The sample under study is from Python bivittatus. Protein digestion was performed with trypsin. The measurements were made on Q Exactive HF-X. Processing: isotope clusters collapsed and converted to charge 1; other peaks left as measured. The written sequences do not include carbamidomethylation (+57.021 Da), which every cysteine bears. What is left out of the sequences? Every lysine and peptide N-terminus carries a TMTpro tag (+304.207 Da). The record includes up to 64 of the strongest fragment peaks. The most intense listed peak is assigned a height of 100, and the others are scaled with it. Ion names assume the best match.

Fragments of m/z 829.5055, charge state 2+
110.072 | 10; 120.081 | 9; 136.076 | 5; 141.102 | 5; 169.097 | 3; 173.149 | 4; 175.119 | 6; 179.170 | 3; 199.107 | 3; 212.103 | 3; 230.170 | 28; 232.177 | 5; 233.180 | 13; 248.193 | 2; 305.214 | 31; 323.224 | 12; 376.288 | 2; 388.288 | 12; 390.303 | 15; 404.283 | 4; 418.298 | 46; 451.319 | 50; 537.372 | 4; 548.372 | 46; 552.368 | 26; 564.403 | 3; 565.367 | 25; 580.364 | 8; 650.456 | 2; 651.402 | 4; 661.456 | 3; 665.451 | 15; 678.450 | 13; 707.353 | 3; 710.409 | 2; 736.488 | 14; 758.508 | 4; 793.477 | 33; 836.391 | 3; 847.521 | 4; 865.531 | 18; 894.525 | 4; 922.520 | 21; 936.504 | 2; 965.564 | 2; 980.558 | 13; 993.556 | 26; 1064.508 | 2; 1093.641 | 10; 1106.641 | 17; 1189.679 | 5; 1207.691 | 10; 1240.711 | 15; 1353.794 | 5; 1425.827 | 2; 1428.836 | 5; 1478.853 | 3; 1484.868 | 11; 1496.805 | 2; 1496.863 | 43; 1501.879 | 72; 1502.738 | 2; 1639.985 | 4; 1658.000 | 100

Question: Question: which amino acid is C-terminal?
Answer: That is lysine (K).

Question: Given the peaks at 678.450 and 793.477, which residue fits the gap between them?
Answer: The distance between the peaks is 115.027, which fits the residue mass of aspartate (D), 115.027.

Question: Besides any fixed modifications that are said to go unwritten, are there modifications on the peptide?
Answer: No, nothing to report.

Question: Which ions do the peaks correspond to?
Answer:
m/z 451.319: y1 +K
m/z 552.368: y2 +T
m/z 665.451: y3 +L
m/z 736.488: y4 +A
m/z 865.531: y5 +E
m/z 980.558: y6 +D
m/z 1093.641: y7 +L
m/z 1240.711: y8 +F
m/z 418.298: b1 +L
m/z 565.367: b2 +F
m/z 678.450: b3 +L
m/z 793.477: b4 +D
m/z 922.520: b5 +E
m/z 993.556: b6 +A
m/z 1106.641: b7 +L
m/z 1207.691: b8 +T
m/z 847.521: y5-H2O
m/z 1189.679: b8-H2O
m/z 390.303: a1
m/z 537.372: a2
m/z 650.456: a3
m/z 894.525: a5
m/z 965.564: a6
m/z 1658.000: precursor
m/z 120.081: immonium F
m/z 305.214: whole tag

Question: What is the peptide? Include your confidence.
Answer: LFLDEALTK (prob. 99%)

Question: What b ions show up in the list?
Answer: b1, b2, b3, b4, b5, b6, b7 and b8.